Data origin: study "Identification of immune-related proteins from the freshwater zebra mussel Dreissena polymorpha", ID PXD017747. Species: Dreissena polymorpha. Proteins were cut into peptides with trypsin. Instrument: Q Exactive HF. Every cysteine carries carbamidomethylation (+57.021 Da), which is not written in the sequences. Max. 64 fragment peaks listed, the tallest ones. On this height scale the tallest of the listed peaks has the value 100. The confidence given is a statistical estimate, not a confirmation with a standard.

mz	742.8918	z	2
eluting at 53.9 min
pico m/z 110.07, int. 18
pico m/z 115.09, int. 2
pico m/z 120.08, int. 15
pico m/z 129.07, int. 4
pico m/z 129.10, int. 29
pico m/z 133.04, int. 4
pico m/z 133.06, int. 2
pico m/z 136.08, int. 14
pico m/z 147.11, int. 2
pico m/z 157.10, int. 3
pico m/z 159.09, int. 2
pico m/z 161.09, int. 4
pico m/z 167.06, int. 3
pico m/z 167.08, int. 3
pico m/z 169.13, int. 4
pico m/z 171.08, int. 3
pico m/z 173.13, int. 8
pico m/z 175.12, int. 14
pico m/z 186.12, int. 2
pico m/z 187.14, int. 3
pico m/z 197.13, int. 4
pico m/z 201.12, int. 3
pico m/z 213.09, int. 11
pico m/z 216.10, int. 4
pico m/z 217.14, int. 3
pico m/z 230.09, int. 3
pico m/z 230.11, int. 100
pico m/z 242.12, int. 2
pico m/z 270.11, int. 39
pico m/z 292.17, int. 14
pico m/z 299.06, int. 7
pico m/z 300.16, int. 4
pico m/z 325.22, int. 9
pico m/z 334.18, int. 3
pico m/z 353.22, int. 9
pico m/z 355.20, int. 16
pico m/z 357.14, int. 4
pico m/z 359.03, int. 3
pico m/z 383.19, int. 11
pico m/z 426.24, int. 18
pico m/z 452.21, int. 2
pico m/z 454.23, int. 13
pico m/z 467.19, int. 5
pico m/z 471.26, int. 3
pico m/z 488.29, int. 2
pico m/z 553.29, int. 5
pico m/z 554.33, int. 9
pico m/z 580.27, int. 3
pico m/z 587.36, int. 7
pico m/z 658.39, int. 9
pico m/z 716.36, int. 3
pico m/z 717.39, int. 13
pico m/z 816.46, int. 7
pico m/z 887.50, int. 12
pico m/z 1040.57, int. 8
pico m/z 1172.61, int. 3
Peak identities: 133.06: y1; 230.11: y2; 426.24: y4; 554.33: y5; 717.39: y6; 816.46: y7; 887.50: y8; 129.07: b2; 216.10: b3; 213.09: y2-NH3; 467.19: b6-H2O; 580.27: b7-H2O; 169.13: int. PV-CO; 197.13: int. PV; 242.12: int. SPG; 270.11: int. PGD; 292.17: int. YK; 300.16: int. DIA; 325.22: int. KPV; 334.18: int. AVY; 357.14: int. SPGD; 383.19: int. PGDI; 454.23: int. PGDIA; 488.29: int. VYKP; 553.29: int. PGDIAV; 136.08: immonium Y
Ranked matches:
1. GASPGDIAVYKPVPN (99%)
PTMs: none | Elemental formula: C67H105N17O21 | Explained intensity: 62% | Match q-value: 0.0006 | Protein's organism: Dreissena polymorpha | Measured neutral mass: 1483.769 Da | Residues the ladder does not order: G1-A2, P4-I7, P12-V13